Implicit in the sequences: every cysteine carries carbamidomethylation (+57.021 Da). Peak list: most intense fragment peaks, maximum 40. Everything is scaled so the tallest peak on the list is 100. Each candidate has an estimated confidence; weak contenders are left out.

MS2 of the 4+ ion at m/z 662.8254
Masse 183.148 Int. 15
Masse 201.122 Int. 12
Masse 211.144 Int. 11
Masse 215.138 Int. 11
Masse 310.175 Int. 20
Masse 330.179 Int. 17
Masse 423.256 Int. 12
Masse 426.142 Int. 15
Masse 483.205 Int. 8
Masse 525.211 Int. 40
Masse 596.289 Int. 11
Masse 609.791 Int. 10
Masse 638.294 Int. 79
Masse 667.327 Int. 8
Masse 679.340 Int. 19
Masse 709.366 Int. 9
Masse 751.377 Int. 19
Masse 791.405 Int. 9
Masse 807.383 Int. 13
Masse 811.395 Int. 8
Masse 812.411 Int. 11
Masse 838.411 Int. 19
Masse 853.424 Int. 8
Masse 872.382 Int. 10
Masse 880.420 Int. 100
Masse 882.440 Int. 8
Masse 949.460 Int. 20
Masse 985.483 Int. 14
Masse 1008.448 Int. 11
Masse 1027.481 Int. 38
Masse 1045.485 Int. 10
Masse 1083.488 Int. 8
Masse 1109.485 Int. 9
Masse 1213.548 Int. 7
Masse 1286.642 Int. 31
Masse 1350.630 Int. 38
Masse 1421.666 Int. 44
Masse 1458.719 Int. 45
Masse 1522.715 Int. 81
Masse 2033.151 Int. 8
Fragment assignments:
b7: 880.420
y14: 1522.715
b5: 638.294
y14-CH4SO: 1458.719
y13: 1421.666
b4: 525.211
b8: 1027.481
y12: 1350.630
y2: 310.175
b6: 751.377
b3: 426.142
y7-CH4SO: 807.383
y3: 423.256
int. VT: 201.122
int. IT: 215.138
y8: 1008.448
y9-CH4SO: 1045.485
y9: 1109.485
y15^2+: 811.395
y5: 667.327
Best match: [Acetyl]-DHMVLLEFVTAAGITHGM[Oxidation]DELYK
Chance of being right: 0.80
Precursor neutral mass: 2647.272 Da

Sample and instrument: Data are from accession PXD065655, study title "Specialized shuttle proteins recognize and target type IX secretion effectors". The sample originates from Flavobacterium johnsoniae. Experimental condition: strain: CJ1827 (streptomycin-resistant derivative of ATCC 17061); material: cell lysate; medium: Casitone Yeast Extract (CYE); extract: anti-GFP co-immunoprecipitation after DSSO cross-linking. The sample was digested using trypsin. The instrument used was Q Exactive Plus. Processing: isotope clusters collapsed and converted to charge 1; other peaks left as measured.